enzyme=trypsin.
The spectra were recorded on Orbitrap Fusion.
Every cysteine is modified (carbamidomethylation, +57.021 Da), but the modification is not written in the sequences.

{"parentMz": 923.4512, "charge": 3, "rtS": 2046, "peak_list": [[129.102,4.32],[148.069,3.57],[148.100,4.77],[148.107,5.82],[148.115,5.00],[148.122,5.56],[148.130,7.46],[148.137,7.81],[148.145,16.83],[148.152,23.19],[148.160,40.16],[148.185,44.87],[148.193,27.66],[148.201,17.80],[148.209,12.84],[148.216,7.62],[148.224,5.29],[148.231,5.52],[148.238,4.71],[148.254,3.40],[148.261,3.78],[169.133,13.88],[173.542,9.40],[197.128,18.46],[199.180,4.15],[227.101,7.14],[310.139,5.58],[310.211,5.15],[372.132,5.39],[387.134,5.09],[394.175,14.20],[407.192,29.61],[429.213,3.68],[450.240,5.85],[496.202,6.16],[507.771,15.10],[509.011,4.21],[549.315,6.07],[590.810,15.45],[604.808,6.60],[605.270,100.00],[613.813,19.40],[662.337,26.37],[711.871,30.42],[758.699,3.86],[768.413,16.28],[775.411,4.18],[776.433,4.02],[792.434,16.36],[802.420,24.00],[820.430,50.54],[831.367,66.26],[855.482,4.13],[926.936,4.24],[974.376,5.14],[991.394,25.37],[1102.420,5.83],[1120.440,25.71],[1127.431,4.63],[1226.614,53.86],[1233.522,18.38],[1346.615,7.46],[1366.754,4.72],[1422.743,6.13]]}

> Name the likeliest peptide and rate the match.
RPPPTPSSPPPDPVLLECPEPNCSK
Confidence in the match: confident

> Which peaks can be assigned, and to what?
129.102 = y1-H2O, 169.133 = internal-PV-CO, 197.128 = internal-PV, 227.101 = internal-PE, 310.139 = internal-PPD, 310.211 = internal-PVL, 372.132 = internal-PNC, 387.134 = internal-ECP, 394.175 = y3, 407.192 = internal-PPPD, 450.240 = b9-H2O^2, 496.202 = y8^2, 507.771 = b10^2, 549.315 = b5, 604.808 = b12-H2O^2, 605.270 = y5, 613.813 = b12^2, 662.337 = b13^2, 711.871 = b14^2, 768.413 = b15^2, 792.434 = a8, 802.420 = b8-H2O, 820.430 = b8, 831.367 = y7, 974.376 = y8-NH3, 991.394 = y8, 1102.420 = y9-H2O, 1120.440 = y9, 1226.614 = b12, 1233.522 = y10, 1346.615 = y11, 1422.743 = b14